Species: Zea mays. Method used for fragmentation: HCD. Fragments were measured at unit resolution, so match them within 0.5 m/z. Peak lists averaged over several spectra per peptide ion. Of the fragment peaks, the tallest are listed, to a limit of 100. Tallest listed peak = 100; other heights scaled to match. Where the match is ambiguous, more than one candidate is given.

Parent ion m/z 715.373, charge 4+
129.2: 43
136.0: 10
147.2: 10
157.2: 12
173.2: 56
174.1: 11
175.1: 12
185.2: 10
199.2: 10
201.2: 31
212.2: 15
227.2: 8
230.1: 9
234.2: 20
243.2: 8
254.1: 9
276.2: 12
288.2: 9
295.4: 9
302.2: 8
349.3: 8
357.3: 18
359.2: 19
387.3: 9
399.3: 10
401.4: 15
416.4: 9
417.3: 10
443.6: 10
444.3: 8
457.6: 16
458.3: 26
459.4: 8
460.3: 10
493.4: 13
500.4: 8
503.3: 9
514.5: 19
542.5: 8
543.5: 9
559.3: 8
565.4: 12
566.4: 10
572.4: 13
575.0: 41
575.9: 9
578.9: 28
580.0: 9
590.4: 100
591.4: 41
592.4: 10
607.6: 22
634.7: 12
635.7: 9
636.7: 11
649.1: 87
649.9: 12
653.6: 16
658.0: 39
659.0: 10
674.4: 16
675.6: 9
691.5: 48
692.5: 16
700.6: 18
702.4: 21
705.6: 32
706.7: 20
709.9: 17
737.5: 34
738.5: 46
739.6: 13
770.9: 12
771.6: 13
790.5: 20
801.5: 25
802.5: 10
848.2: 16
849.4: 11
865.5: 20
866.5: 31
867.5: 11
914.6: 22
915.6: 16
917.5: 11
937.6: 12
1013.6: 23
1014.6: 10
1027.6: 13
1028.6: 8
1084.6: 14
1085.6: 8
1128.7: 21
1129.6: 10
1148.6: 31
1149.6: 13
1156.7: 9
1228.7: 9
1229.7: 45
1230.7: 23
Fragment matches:
ion	m/z
y1-H2O	129.2
y1	147.2
a2	157.2
b2	185.2
y2	234.2
y3	349.3
b7^2+	401.4
y5	493.4
b9^2+ or b14^3+	514.5
b5	565.4
y11^2+	575.0
b10^2+	578.9
y6	590.4
y6 isotope	591.4
b11^2+	607.6
y18^3+	649.1
b12^2+	658.0
y7-NH3 or a6	674.4
y7	691.5
y7 isotope	692.5
b6	702.4
b13-H2O^2+	705.6
y8	790.5
b7	801.5
b7 isotope	802.5
b8	914.6
b8 isotope	915.6
y9	937.6
b9	1027.6
b9 isotope	1028.6
b19^2+	1084.6
a10	1128.7
y11	1148.6
y11 isotope	1149.6
b10	1156.7
Peptide: ALNEHHVLLEGTLLK[+42.0106]PNM[+15.9949]VTPGSDSK [almost certain]
Modified residues: acetylation on K15 and oxidation on M18
Matched intensity: 48%
Bonds covered: 18 of 25
Source protein: Fructose-bisphosphate aldolase, cytoplasmic isozyme (P08440)
Protein positions: 211-236
Order not fixed by the main ion series: A1-L2, N3-H5, L13-K15, P16-N17, G22-S23